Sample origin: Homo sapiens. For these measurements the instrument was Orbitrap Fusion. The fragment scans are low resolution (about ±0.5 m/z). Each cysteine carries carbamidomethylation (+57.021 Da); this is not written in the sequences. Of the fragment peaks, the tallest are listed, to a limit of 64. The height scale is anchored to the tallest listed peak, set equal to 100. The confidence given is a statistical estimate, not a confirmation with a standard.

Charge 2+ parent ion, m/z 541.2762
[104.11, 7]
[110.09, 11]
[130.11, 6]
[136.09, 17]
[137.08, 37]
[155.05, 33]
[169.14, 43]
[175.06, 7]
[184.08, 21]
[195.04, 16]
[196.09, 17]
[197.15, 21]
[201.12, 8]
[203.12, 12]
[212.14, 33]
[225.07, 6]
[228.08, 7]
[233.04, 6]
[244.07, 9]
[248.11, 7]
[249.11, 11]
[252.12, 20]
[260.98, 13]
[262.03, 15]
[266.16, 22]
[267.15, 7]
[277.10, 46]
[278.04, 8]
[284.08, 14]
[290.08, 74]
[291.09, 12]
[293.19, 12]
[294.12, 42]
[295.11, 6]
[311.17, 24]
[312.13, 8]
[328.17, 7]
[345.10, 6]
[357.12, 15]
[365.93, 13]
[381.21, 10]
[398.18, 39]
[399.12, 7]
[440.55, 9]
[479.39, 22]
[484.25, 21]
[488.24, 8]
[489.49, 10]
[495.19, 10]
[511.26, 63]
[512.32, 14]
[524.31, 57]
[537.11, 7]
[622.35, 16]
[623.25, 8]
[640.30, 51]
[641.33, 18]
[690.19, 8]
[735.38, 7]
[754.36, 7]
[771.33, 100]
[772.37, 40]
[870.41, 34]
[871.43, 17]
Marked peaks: immonium M = 104.11 | y1-H2O+ = 137.08 | y1+ = 155.05 | a2+ = 184.08 | b2-NH3+ = 195.04 | b2+ = 212.14 | y2-H2O+ = 266.16 | y2+ = 284.08 | b3-H2O+ = 293.19 | b3-NH3+ = 294.12 | b3+ = 311.17 | y3+ = 398.18 | y3+ iso1 = 399.12 | y8++ = 484.25 | y4+ = 511.26 | y4+ iso1 = 512.32 | y5+ = 640.30 | y5+ iso1 = 641.33 | y6-NH3+ = 754.36 | y6+ = 771.33 | y6+ iso1 = 772.37 | y7+ = 870.41 | y7+ iso1 = 871.43
Candidate: NPVMELNEK[Label:13C(6)15N(2)] - 99%
Formula: C39[13C]6H76N10[15N]2O16S
Monoisotopic mass: 1080.5365 Da
Error: +1.2 ppm
Intensity explained: 52%
Observed mass: 1080.538 Da
Order taken from the database: none